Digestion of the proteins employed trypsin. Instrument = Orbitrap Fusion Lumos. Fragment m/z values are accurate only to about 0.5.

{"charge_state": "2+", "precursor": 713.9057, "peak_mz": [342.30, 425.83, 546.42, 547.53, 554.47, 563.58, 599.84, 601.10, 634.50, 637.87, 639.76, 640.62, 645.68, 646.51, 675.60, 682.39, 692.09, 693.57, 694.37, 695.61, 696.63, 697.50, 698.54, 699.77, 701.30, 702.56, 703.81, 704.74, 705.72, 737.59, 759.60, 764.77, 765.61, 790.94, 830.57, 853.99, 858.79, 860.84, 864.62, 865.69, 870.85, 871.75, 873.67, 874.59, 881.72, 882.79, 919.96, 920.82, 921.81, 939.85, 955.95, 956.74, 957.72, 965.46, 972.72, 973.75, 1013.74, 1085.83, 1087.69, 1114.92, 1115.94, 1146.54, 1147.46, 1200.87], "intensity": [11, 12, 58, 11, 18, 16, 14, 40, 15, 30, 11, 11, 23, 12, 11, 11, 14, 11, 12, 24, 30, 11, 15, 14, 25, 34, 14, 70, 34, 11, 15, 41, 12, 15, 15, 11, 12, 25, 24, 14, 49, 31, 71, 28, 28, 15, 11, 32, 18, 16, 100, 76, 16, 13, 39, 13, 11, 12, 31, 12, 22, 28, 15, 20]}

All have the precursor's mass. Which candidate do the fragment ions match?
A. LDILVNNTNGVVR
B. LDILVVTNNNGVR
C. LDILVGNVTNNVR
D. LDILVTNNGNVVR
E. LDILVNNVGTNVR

The answer is E, LDILVNNVGTNVR.

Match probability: 0.99
Peak assignments: y5 546.42, y6 +V 645.68, y7 +N 759.60, y8 +N 873.67, y9 +V 972.72, y10 +L 1085.83, b3 +LDI 342.30, b5 +LV 554.47, b8 +NNV 881.72, b8-NH3 864.62, precursor-H2O^2 704.74, y5 M+1 547.53, y6 M+1 646.51, b8-NH3 M+1 865.69, y8 M+1 874.59, b8 M+1 882.79, y9 M+1 973.75